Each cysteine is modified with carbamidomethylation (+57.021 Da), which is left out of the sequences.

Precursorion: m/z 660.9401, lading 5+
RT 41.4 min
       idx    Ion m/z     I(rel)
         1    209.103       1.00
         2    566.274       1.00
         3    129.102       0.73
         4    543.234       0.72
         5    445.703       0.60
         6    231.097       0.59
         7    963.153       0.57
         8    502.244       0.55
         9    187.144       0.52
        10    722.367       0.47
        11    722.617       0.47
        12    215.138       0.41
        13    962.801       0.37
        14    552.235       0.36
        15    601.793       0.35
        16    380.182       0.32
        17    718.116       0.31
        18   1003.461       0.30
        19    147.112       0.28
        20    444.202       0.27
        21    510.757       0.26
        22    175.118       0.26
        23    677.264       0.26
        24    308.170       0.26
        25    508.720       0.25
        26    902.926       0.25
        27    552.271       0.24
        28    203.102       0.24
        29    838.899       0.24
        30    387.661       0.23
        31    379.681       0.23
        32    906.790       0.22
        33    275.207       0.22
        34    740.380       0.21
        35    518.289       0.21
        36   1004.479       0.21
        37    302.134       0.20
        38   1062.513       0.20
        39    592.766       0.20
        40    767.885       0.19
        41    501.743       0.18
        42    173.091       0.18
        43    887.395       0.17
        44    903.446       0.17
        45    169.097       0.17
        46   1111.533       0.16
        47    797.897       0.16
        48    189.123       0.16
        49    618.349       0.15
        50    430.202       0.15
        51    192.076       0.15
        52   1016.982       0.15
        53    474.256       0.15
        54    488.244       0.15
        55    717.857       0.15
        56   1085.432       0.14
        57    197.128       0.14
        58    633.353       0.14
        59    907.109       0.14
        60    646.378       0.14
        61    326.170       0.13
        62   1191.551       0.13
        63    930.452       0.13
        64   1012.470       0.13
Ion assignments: 129.102 -> y1-H2O, 147.112 -> y1, 187.144 -> a2, 197.128 -> b2-H2O, 215.138 -> b2, 275.207 -> y2, 326.170 -> b3-H2O, 474.256 -> y9²⁺, 518.289 -> y5, 646.378 -> y6, 740.380 -> b14-NH3²⁺, 838.899 -> y15²⁺, 906.790 -> y24³⁺
Proposed peptide: ITEAPASEKEIVEVKEENIEDATEKGGEKK
Probability correct: 90%
Next best: none in contention
Calculated monoisotopic mass: 3299.6620 Da; Error: +0.6 ppm; Intensity explained: 20%; Taxon: Homo sapiens; Observed mass: 3299.664 Da; Order not fixed by the main ion series: I1-T2, E3-A6, S7-K15, E16-D21, A22-E24, G26-E28

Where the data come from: Sampled organism(s): Homo sapiens. Recorded for this sample: clinical group: histologically normal; time: fetal; material: liver; extract: basic reversed-phase peptide fractionation; method: basic reversed-phase fractionation, LTQ Orbitrap Elite; fraction: 06. The protease here was trypsin. Fragmentation: HCD.